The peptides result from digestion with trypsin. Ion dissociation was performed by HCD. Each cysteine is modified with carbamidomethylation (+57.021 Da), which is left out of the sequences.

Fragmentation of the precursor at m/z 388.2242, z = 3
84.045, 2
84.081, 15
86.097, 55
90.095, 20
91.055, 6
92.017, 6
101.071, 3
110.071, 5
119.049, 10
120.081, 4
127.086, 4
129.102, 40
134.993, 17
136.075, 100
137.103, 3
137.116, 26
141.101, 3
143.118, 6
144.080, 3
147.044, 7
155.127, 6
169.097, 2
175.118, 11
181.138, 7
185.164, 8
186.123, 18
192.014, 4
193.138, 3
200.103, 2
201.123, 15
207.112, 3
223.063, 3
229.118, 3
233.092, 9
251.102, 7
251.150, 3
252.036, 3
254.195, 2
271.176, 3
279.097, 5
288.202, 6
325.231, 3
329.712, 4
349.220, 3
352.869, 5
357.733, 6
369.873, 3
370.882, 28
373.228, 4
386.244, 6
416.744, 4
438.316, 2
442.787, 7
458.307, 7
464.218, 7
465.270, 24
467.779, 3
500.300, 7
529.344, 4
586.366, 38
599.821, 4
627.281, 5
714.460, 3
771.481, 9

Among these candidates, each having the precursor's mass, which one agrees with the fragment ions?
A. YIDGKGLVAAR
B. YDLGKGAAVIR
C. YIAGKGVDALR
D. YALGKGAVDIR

B: YDLGKGAAVIR. Matched b and y ions: 8 for A, 12 for B, 3 for C and 3 for D.

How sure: 99%
Fragment ions: y1+ at 175.118; y2+ at 288.202; y4+ at 458.307; y5+ at 529.344; y6+ at 586.366; y7+ at 714.460; y7++ at 357.733; y8+ at 771.481; y8++ at 386.244; y9++ at 442.787; y10++ at 500.300; b2+ at 279.097; y2-NH3+ at 271.176; y7-NH3++ at 349.220; a2+ at 251.102; GK internal at 186.123; GAA internal at 200.103; DL-CO internal at 201.123; DL internal at 229.118; imm. K-NH3 at 84.081; imm. L/I at 86.097; imm. Y at 136.075